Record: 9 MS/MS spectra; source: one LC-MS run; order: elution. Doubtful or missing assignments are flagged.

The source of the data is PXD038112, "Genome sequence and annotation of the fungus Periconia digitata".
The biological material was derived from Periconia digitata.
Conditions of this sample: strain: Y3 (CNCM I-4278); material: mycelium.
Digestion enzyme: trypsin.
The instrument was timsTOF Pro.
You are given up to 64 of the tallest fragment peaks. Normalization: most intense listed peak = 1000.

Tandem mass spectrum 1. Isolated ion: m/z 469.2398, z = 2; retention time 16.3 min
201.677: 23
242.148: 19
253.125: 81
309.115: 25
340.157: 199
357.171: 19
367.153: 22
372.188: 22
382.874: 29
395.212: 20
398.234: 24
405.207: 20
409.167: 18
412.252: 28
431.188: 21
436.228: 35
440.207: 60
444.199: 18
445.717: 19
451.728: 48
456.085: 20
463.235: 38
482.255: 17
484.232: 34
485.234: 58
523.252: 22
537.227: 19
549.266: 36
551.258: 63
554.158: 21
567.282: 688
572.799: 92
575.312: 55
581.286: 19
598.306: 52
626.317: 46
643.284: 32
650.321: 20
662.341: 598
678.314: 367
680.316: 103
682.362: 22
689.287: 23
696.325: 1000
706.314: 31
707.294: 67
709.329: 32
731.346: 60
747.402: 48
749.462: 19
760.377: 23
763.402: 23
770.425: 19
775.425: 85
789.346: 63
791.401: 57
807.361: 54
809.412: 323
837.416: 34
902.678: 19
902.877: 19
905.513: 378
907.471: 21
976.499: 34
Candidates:
  GALENISPH - 99%
Molecular formula: C40H64N12O14
Mass error: -1.5 ppm
Organism: Periconia digitata
Specificity: one end was not made by the enzyme
Stretches of unproven order: G1-A2, P8-H9
Ion assignments: [(242.148, "b(3)"), (253.125, "y(2)"), (340.157, "y(3)"), (357.171, "LEN internal"), (405.207, "y(7)++"), (485.234, "b(5)"), (549.266, "y(5)-H2O"), (567.282, "y(5)"), (581.286, "b(6)-NH3"), (598.306, "b(6)"), (678.314, "y(6)-H2O"), (696.325, "y(6)"), (791.401, "y(7)-H2O"), (809.412, "y(7)")]

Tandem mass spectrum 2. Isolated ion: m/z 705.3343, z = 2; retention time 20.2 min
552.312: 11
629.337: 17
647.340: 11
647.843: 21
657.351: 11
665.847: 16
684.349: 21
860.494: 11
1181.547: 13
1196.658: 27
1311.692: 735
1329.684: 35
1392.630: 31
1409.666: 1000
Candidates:
  DIGVSRPS(ph)IETR - 25%
  DIGVS(ph)RPSIETR - 20%
  DIGVSRPSIET(ph)R - 10%
Ion assignments for the first candidate: [(1181.547, "y(10)"), (1196.658, "y(11)-H3PO4")]

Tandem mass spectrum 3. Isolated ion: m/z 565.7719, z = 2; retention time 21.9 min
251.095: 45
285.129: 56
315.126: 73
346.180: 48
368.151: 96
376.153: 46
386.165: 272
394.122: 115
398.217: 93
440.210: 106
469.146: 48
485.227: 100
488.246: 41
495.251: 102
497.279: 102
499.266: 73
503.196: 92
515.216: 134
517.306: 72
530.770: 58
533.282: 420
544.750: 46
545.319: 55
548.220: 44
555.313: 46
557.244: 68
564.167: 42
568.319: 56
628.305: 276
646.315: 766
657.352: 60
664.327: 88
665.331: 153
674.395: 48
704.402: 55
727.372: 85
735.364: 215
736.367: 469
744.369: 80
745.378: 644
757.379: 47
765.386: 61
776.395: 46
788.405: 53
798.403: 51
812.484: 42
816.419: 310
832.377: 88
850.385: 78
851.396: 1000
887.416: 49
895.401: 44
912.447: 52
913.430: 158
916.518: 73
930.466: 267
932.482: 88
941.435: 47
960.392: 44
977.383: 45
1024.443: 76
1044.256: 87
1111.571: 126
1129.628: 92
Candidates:
  AENAVLFHTE - 99%
Molecular formula: C50H75N13O17
Mass error: -9.8 ppm
Organism: Periconia digitata
Specificity: one end was not made by the enzyme
Stretches of unproven order: A1-E2, L6-F7, H8-E10
Ion assignments: [(315.126, "b(3)"), (368.151, "b(4)-H2O"), (386.165, "b(4)"), (398.217, "LFH internal"), (485.227, "b(5)"), (499.266, "LFHT internal"), (515.216, "y(4)-H2O"), (628.305, "y(5)-H2O"), (646.315, "y(5)"), (727.372, "b(7)-H2O"), (745.378, "b(7)"), (798.403, "y(7)-H2O"), (816.419, "y(7)"), (912.447, "y(8)-H2O"), (913.430, "y(8)-NH3"), (930.466, "y(8)")]

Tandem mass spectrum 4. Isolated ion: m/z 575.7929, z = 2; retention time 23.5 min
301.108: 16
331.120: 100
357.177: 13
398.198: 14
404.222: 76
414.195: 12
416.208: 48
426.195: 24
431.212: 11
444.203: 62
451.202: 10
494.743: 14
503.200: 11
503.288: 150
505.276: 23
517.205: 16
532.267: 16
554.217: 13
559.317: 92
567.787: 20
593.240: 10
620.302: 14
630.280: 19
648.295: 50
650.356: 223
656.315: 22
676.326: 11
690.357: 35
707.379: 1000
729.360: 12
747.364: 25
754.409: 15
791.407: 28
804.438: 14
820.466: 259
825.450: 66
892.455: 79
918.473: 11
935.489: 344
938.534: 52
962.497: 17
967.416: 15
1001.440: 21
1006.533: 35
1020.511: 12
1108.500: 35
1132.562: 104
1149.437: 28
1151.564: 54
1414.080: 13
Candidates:
  SGADLGFVTQR - 99%
Molecular formula: C49H79N15O17
Mass error: -5.7 ppm
Organism: Periconia digitata
Specificity: one end was not made by the enzyme
Stretches of unproven order: T9-R11
Ion assignments: [(331.120, "b(4)"), (357.177, "GADL internal"), (404.222, "y(3)"), (416.208, "a(5)"), (426.195, "b(5)-H2O"), (444.203, "b(5)"), (503.288, "y(4)"), (532.267, "y(10)++"), (620.302, "a(7)"), (630.280, "b(7)-H2O"), (648.295, "b(7)"), (650.356, "y(5)"), (690.357, "y(6)-NH3"), (707.379, "y(6)"), (729.360, "b(8)-H2O"), (747.364, "b(8)"), (820.466, "y(7)"), (918.473, "y(8)-NH3"), (935.489, "y(8)"), (1006.533, "y(9)")]

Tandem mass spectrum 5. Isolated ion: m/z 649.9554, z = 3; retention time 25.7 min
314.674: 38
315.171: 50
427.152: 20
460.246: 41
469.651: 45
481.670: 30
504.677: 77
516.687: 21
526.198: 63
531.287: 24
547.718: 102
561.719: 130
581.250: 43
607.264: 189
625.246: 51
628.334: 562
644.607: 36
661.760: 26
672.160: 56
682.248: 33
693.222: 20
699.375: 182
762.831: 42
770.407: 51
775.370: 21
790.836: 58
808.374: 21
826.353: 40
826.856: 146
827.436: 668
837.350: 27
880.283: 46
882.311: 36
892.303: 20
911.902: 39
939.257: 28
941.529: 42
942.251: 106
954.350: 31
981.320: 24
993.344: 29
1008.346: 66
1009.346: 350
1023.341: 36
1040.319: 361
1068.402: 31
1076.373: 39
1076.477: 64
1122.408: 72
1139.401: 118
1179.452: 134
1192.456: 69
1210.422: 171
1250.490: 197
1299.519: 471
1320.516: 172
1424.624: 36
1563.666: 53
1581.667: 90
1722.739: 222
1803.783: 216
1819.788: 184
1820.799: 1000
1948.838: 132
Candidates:
  GAPAAGVDMNALGAAPAGQQK with an iron(III) ion in place of three protons (+52.911 Da) (unlocalised) - 90%
Organism: Periconia digitata
Ion assignments: [(314.674, "y(6)++"), (460.246, "y(4)"), (531.287, "y(5)"), (607.264, "y(19)+++"), (628.334, "y(6)"), (699.375, "y(7)"), (770.407, "y(8)"), (790.836, "y(16)++"), (826.353, "y(17)++"), (827.436, "y(9)"), (1008.346, "b(11)"), (1320.516, "b(15)"), (1722.739, "y(18)"), (1819.788, "y(19)")]

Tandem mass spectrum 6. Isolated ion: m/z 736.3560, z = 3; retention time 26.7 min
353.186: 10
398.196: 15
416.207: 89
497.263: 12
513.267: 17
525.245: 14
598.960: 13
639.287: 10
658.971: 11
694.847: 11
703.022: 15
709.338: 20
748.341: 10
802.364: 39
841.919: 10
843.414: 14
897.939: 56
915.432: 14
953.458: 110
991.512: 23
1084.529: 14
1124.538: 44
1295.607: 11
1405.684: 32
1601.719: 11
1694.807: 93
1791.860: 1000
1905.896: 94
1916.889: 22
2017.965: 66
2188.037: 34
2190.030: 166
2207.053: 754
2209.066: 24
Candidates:
  TSLNPPSSKPDPAIYNFAC(cam)K - 90%
Molecular formula: C98H151N25O31S
Mass error: -12.1 ppm
Organism: Periconia digitata
Specificity: one end was not made by the enzyme
Stretches of unproven order: T1-L3, P6-K9, P10-D11, P12-A13, F17-K20
Ion assignments: [(398.196, "b(4)-H2O"), (416.207, "b(4)"), (513.267, "b(5)"), (525.245, "y(4)"), (639.287, "y(5)"), (694.847, "b(14)-NH3++"), (802.364, "y(6)"), (841.919, "b(16)++"), (915.432, "y(7)"), (953.458, "y(17)++"), (991.512, "b(10)-H2O"), (1124.538, "b(11)"), (1295.607, "y(11)"), (1405.684, "y(12)-H2O"), (1694.807, "y(15)"), (1791.860, "y(16)"), (1905.896, "y(17)"), (2207.053, "precursor")]

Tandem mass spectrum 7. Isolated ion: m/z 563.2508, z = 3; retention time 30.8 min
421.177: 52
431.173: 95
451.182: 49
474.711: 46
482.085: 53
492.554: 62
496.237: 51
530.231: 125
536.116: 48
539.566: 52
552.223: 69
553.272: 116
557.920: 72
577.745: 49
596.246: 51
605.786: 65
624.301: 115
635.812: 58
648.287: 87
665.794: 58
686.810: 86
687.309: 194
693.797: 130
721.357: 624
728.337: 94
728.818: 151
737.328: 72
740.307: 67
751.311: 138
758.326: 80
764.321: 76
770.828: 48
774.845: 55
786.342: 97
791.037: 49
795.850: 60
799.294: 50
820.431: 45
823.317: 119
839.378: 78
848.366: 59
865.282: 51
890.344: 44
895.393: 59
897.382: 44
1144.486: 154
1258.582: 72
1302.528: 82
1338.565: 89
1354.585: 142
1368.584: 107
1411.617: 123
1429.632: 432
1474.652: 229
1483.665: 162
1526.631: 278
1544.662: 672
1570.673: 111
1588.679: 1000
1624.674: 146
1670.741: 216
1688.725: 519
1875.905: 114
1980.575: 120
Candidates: not identified

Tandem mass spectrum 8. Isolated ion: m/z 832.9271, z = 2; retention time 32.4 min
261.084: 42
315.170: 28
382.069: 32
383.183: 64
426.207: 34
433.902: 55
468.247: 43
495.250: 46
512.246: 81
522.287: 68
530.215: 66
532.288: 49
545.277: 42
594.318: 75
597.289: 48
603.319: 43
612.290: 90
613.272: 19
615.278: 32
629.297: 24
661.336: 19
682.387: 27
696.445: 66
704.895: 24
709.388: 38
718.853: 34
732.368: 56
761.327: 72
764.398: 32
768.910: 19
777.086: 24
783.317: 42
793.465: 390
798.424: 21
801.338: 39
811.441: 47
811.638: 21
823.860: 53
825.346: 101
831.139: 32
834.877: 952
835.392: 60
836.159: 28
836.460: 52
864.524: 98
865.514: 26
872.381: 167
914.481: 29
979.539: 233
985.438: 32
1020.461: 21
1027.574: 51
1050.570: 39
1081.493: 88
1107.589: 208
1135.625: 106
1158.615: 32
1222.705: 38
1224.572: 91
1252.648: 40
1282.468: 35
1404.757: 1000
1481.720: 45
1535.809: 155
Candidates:
  EMPSLGADAPPPELIK - 90%
Molecular formula: C74H121N17O24S
Mass error: -5.7 ppm
Organism: Periconia digitata
Specificity: one end was not made by the enzyme
Stretches of unproven order: P3-L5, P10-K16
Ion assignments: [(261.084, "b(2)"), (615.278, "b(6)"), (783.317, "b(8)-H2O"), (793.465, "y(7)"), (801.338, "b(8)"), (864.524, "y(8)"), (872.381, "b(9)"), (979.539, "y(9)"), (1050.570, "y(10)"), (1107.589, "y(11)"), (1404.757, "y(14)"), (1535.809, "y(15)")]

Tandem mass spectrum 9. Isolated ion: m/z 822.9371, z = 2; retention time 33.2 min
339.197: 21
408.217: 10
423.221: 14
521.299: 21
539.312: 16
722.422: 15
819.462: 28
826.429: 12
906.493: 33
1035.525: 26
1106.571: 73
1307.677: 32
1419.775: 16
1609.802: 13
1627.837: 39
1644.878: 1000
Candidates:
  PQISIAESPSIVFEK - 99%
Molecular formula: C75H121N17O24
Mass error: -10.6 ppm
Organism: Periconia digitata
Stretches of unproven order: P1-Q2, S4-I5, S10-V12, F13-K15
Ion assignments: [(339.197, "b(3)"), (408.217, "b(4)-H2O"), (423.221, "y(3)"), (521.299, "b(5)-H2O"), (539.312, "b(5)"), (722.422, "y(6)"), (819.462, "y(7)"), (826.429, "b(8)"), (906.493, "y(8)"), (1035.525, "y(9)"), (1106.571, "y(10)"), (1419.775, "y(13)"), (1644.878, "precursor")]